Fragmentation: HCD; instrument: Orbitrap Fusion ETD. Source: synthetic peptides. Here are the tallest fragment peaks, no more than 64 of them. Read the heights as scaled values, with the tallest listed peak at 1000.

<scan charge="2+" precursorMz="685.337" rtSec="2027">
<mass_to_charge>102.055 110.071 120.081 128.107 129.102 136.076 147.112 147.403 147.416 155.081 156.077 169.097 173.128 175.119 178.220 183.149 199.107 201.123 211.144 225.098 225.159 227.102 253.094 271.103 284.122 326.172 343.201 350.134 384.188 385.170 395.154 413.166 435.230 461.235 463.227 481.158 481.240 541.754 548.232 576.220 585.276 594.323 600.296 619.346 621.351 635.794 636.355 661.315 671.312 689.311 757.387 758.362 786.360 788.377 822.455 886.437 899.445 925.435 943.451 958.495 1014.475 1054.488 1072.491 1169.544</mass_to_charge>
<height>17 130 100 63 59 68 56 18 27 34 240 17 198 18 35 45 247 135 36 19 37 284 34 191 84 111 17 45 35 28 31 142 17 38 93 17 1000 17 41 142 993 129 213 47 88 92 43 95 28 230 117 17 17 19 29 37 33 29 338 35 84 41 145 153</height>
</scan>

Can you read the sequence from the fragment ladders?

The neutral mass is 1368.659 Da for the 2+ precursor at m/z 685.337.

y series, C-terminal end first, starting from the mass of water plus a proton (19.018):
y1 156.077: +137.059 = H
y2 271.103: +115.026 = D
y3 384.188: +113.085 = L/I
y4 481.240: +97.052 = P
y5 594.323: +113.083 = L/I
y6 757.387: +163.064 = Y
y7 886.437: +129.050 = E
y8 943.451: +57.014 = G
y9 1072.491: +129.040 = E
y10 1169.544: +97.053 = P
From the end of the y ladder to the whole peptide (MH+): 200.12 = a gap consistent with L/I + S, or T + V

The steps fix [200.12]PEGEYLPLDH, where a mass stands for residues that they leave open. Any L could be I.

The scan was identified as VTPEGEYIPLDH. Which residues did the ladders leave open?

The gap of 200.12 is VT, calculated 200.116.
The peptide's calculated mass is 1368.656 Da.

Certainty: secure
Assigned peaks: 102.055 = E immonium, 110.071 = H immonium, 136.076 = Y immonium, 156.077 = y1, 173.128 = a2, 183.149 = internal-IP-CO, 199.107 = internal-TP, 201.123 = b2, 211.144 = internal-IP, 227.102 = internal-PE, 253.094 = y2-H2O, 271.103 = y2, 284.122 = internal-PEG, 326.172 = internal-PLD, 350.134 = internal-GEY, 384.188 = y3, 385.170 = internal-TPEG, 413.166 = internal-PEGE, 463.227 = y4-H2O, 481.240 = y4, 585.276 = y10++, 594.323 = y5, 635.794 = y11++, 689.311 = internal-PEGEYI, 757.387 = y6, 886.437 = y7, 925.435 = y8-H2O, 943.451 = y8, 1054.488 = y9-H2O, 1072.491 = y9, 1169.544 = y10